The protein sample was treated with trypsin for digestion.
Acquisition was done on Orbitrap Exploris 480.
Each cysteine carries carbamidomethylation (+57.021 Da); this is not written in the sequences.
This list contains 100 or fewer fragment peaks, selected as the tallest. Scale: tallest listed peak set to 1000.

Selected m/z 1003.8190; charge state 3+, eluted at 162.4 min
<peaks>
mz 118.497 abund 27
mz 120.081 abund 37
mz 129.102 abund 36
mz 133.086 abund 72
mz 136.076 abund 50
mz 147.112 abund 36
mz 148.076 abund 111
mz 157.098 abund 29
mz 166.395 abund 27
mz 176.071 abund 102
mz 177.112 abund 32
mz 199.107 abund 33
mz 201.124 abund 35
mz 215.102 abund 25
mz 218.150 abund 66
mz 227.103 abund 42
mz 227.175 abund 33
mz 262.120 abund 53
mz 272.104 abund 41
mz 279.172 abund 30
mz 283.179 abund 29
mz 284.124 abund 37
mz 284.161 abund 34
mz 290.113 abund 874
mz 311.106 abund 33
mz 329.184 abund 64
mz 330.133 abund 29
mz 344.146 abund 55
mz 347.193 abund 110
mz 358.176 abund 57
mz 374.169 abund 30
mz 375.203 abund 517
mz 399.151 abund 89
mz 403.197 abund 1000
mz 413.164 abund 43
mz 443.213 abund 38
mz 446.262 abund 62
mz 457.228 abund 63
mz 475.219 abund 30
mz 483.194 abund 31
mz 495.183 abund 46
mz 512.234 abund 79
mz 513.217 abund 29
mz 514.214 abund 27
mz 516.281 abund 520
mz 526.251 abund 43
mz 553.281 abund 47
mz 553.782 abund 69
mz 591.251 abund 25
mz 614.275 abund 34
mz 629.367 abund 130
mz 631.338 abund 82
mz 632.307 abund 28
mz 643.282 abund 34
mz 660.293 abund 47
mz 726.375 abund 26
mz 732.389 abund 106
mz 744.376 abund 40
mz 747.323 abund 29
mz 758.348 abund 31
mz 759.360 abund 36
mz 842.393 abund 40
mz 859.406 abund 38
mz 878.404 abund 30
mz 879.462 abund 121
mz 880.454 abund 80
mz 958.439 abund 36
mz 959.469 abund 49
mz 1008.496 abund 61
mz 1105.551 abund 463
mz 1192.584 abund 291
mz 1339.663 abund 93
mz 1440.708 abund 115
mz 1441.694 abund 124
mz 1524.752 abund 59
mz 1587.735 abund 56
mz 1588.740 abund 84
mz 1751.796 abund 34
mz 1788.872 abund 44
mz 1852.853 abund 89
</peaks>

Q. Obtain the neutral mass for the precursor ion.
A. 3008.435 Da, found by subtracting 1.00728 from the m/z and multiplying the difference by 3.

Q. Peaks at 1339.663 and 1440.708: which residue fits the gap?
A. The match is threonine (T): gap 101.045, residue mass 101.048.

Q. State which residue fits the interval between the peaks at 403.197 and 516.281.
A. Subtraction gives 113.084, which matches the residue mass of leucine or isoleucine (L/I) (113.084).

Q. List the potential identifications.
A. [+27.9949]-FNILLDDVSITYM[+15.9949]TFSPEFTNAVEAK
Probability: 0.90

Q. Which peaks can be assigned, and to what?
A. 403.197 b3 | 290.113 b2 | 516.281 b4 | 375.203 a3 | 1105.551 y10 | 1192.584 y11 | 629.367 b5 | 879.462 y8 | 1440.708 y13 | 148.076 a1 | 347.193 y3 | 732.389 y7 | 176.071 b1 | 1339.663 y12 | 1588.740 y14 13C | 631.338 y6 | 218.150 y2 | 329.184 y3-H2O | 457.228 int. LLDD | 446.262 y4 | 1008.496 y9 | 1587.735 y14 | 344.146 int. LDD | 262.120 a2 | 136.076 Y immonium | 553.281 y10 2+ | 227.103 int. PE | 272.104 b2-H2O | 842.393 b7-NH3 | 443.213 int. LDDV | 120.081 F immonium | 129.102 y1-H2O | 147.112 y1 | 201.124 y2-NH3 | 199.107 int. PE-CO | 227.175 int. IL | 311.106 int. YM[+15.9949] | 483.194 int. M[+15.9949]TFS | 374.169 int. PEF | 475.219 int. PEFT | 726.375 b6-H2O | 215.102 int. DV

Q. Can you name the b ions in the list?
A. b1, b2, b3, b4 and b5.

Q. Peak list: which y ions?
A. y1, y2, y3, y4, y6, y7, y8, y9, y10, y11, y12, y13 and y14.

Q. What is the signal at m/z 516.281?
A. You are looking at b4 at m/z 516.281, which corresponds to the first 4 residues (FNIL), charge 1+.